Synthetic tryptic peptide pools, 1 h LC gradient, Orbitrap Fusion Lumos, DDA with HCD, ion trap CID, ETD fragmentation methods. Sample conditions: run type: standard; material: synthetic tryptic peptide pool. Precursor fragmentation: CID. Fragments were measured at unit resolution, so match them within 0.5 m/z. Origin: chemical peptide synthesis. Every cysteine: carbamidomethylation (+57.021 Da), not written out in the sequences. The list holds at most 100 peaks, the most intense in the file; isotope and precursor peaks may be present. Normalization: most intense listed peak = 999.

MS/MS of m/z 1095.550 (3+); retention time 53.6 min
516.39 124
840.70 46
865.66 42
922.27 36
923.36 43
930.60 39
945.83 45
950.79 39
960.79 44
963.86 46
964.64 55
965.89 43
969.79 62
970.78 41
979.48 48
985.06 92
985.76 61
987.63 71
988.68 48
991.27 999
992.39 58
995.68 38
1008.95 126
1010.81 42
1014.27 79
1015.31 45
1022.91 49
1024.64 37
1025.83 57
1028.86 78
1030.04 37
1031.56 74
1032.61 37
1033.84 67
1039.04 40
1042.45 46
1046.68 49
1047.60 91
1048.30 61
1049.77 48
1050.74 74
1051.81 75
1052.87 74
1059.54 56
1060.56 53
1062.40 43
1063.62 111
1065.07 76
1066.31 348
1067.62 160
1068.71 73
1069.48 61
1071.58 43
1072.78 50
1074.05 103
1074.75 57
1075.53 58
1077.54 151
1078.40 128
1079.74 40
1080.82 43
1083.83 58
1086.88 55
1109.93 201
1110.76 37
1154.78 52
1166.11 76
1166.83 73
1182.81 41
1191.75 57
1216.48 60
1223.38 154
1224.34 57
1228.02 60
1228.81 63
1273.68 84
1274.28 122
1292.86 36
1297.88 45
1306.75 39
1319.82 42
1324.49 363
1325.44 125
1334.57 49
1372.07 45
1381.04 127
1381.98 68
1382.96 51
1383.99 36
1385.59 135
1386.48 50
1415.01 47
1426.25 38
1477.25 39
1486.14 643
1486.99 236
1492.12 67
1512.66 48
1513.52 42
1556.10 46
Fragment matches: 516.39 y4; 1066.31 y18^2; 1109.93 y19^2; 1223.38 y21^2; 1273.68 y22^2; 1324.49 y23^2; 1381.04 y24^2; 1486.14 y26^2; 991.27 y26^3; 1047.60 y28^3; 1067.62 b11; 1154.78 b12; 1385.59 b26^2; 985.06 y26-H2O^3; 1008.95 y17-NH3^2 or y17-H2O^2; 1068.71 b11 isotope
Leading candidate: GSGIPLLTTNLSPQCLSLLHAM(+15.99)VAYDPDER
Assignment confidence: highly likely, 90%
Chemical formula: C142H230N38O47S2
Monoisotopic mass: 3283.6217 Da
Explained intensity: 43%
Backbone bonds with an ion: 9 of 29
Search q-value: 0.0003
Residues the ladder does not order: G1-S2, G3-I4, P5-L6, N10-L11, P13-D26, P27-R30